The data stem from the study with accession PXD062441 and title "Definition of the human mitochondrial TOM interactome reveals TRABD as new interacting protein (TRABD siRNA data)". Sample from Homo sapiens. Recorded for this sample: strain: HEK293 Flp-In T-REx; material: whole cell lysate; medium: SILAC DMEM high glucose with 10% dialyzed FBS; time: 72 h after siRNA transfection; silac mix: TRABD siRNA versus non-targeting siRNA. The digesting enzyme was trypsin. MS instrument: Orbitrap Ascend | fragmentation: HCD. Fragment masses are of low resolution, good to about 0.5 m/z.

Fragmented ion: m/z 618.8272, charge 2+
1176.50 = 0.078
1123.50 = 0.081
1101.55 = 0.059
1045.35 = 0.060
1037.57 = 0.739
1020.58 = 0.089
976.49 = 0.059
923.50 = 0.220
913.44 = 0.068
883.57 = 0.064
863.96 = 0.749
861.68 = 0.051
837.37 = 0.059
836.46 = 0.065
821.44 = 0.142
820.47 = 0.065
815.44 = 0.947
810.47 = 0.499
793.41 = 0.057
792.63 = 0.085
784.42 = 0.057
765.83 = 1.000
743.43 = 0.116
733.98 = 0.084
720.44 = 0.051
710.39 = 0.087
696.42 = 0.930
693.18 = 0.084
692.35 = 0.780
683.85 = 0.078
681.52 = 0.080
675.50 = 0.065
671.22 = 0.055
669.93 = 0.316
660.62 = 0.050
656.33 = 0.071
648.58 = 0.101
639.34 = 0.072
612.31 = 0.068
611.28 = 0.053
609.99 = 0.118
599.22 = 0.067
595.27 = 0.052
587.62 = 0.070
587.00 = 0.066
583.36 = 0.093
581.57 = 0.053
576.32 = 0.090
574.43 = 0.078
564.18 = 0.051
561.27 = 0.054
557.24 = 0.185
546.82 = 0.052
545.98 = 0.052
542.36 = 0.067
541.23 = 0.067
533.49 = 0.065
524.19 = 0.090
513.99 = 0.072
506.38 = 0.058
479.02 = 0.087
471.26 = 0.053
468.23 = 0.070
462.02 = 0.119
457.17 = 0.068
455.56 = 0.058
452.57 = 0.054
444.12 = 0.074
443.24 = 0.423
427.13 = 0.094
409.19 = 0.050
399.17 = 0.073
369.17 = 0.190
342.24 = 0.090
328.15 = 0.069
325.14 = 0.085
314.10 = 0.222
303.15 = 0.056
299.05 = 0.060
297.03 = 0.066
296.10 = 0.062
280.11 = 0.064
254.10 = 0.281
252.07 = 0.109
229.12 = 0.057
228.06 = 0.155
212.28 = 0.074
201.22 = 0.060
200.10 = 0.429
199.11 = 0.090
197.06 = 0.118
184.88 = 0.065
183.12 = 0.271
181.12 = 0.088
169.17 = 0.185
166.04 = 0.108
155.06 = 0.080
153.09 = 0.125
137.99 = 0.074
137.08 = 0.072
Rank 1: AQNLNPMVDVK(+8.01) (very high, 99%)
Mods: a heavy SILAC label on K11; Theoretical neutral mass: 1235.6424 Da; Error: -2.0 ppm; Cleavages seen: 10 of 10; Taxon: Homo sapiens
Peaks accounted for: {"137.08": "y1-H2O", "155.06": "y1", "183.12": "b2-NH3", "200.10": "b2", "254.10": "y2", "296.10": "b3-H2O", "297.03": "b3-NH3", "314.10": "b3", "369.17": "y3", "399.17": "a4", "409.19": "b4-H2O", "427.13": "b4", "468.23": "y4", "524.19": "b5-NH3", "541.23": "b5", "583.36": "y10(2+)", "599.22": "y5", "609.99": "precursor-H2O(2+)", "696.42": "y6", "810.47": "y7", "923.50": "y8", "1020.58": "y9-NH3", "1037.57": "y9"}